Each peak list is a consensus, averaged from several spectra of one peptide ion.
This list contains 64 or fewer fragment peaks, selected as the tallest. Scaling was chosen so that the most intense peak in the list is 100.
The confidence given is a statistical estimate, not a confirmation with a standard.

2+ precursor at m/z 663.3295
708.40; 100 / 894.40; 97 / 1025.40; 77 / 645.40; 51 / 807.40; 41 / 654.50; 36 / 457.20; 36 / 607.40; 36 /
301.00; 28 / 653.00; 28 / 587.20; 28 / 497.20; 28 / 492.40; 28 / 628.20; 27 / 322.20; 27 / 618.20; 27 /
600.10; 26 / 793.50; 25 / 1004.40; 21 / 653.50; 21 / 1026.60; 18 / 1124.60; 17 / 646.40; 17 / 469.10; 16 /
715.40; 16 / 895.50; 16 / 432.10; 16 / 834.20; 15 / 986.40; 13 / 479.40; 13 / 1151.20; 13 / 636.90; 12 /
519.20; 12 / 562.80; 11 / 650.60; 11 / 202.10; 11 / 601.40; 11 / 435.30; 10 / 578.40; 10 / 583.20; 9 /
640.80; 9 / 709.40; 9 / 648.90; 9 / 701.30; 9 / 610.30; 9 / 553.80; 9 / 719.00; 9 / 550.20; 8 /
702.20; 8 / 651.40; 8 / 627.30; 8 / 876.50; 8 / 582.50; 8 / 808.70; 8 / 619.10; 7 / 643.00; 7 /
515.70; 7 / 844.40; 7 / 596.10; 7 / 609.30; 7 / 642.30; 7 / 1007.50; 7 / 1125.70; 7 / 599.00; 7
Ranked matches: {"SNVMSVTDGLFR": "99%"}
Mods: none
Chemical formula: C56H92N16O19S
Source protein: Homoisocitrate dehydrogenase (lys12, O14104)
Order not shown by the fragments: S1-N2, F11-R12
Peak assignments:
b(2)	202.10
b(3)	301.00
y(2)	322.20
b(4)	432.10
y(3)	435.30
y(4)	492.40
b(5)	519.20
y(10)²⁺	562.80
b(6)-H2O	600.10
y(5)	607.40
b(6)	618.20
b(6) iso1	619.10
p-H2O²⁺	654.50
b(7)-H2O	701.30
y(6)	708.40
y(6) iso1	709.40
y(7)	807.40
b(8)	834.20
y(8)-H2O	876.50
y(8)	894.40
y(8) iso1	895.50
b(10)-H2O	986.40
b(10)	1004.40
y(9)-H2O	1007.50
y(9)	1025.40
y(9) iso1	1026.60
y(10)	1124.60
y(10) iso1	1125.70

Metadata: Taxonomy: Schizosaccharomyces pombe. The experiment used CID for fragmentation. Fragment m/z values are accurate only to about 0.5.